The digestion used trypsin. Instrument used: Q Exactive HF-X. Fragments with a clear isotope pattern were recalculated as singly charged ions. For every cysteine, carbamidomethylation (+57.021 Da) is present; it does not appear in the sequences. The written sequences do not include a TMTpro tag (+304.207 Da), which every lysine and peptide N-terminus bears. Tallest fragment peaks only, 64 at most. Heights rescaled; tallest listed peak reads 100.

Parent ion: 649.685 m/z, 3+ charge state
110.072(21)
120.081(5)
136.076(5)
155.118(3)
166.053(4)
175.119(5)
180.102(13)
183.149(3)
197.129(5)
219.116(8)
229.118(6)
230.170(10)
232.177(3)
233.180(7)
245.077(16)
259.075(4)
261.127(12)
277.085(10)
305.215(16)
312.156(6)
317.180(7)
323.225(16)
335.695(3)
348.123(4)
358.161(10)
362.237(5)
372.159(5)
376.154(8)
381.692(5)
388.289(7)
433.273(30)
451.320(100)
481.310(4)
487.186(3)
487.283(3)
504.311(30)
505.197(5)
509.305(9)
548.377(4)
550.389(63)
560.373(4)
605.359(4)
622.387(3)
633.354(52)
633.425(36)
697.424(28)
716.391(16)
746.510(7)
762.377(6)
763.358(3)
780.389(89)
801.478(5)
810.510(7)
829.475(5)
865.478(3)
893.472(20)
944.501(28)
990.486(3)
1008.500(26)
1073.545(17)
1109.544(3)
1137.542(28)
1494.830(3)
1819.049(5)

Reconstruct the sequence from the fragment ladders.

The precursor at m/z 649.685, charge 3+, has a neutral mass of 1946.033 Da.

y series, reading in from the C-terminus, initial value water plus a proton (19.018):
y1 451.320: +432.302 = K(+304.21)
y2 550.389: +99.069 = V
y3 697.424: +147.035 = M(+15.99)
y4 810.510: +113.086 = L/I
Mass difference, last y ion to MH+: 1136.53 = a gap that this step does not resolve

From a start of one proton (1.007), the b ions read from the N-terminal end:
b1 433.273: +432.266 = Q with the terminal +304.21
b2 504.311: +71.038 = A
b3 633.354: +129.043 = E
b4 780.389: +147.035 = M(+15.99)
b5 893.472: +113.083 = L/I
b6 1008.500: +115.028 = D
b7 1137.542: +129.042 = E

Matched to QAEM[+15.9949]LDELM[+15.9949]VK, 1946.035 Da calc. Note that the steps do not separate L from I.

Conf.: almost certain
Labelled peaks: 229.118 [int(LD)]; 245.077 [int(DE)]; 259.075 [int(EM[+15.9949]-H2O)]; 261.127 [int(M[+15.9949]L)]; 277.085 [int(EM[+15.9949])]; 305.215 [tag ion]; 348.123 [int(AEM[+15.9949])]; 358.161 [int(LDE)]; 376.154 [int(M[+15.9949]LD)]; 433.273 [b1]; 451.320 [y1]; 487.283 [b2-NH3]; 504.311 [b2]; 505.197 [int(EM[+15.9949]LD)]; 550.389 [y2]; 605.359 [a3]; 633.354 [b3]; 633.425 [y3-CH4SO]; 697.424 [y3]; 716.391 [b4-CH4SO]; 746.510 [y4-CH4SO]; 762.377 [b4-H2O]; 763.358 [b4-NH3]; 780.389 [b4]; 810.510 [y4]; 829.475 [b5-CH4SO]; 865.478 [a5]; 893.472 [b5]; 944.501 [b6-CH4SO]; 990.486 [b6-H2O]; 1008.500 [b6]; 1073.545 [b7-CH4SO]; 1109.544 [a7]; 1137.542 [b7]